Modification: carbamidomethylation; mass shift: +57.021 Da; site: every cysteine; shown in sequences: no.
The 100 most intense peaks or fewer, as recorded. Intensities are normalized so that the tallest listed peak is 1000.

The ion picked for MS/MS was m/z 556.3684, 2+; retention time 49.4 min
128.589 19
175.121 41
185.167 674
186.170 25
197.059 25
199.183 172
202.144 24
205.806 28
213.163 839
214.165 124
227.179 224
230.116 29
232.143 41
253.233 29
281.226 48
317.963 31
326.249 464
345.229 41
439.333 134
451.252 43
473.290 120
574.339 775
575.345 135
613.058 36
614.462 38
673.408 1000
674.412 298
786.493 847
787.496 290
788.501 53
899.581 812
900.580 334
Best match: VLLLVTQLGR
Est. probability: 0.99
Mods: none; Precursor error: +8.8 ppm; Bonds covered: 8 of 9; Observed mass: 1110.722 Da; Order not fixed by the main ion series: V1-L2
Labelled peaks: 175.121 (y1); 232.143 (y2); 345.229 (y3); 473.290 (y4); 574.339 (y5); 673.408 (y6); 786.493 (y7); 899.581 (y8); 213.163 (b2); 326.249 (b3); 439.333 (b4); 185.167 (a2); 199.183 (LL-CO internal); 227.179 (LL internal); 230.116 (TQ internal); 186.170 (a2+i); 214.165 (b2+i); 575.345 (y5+i); 674.412 (y6+i); 787.496 (y7+i); 788.501 (y7+2i); 900.580 (y8+i)

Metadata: The material is from Homo sapiens. Dissociation method: HCD.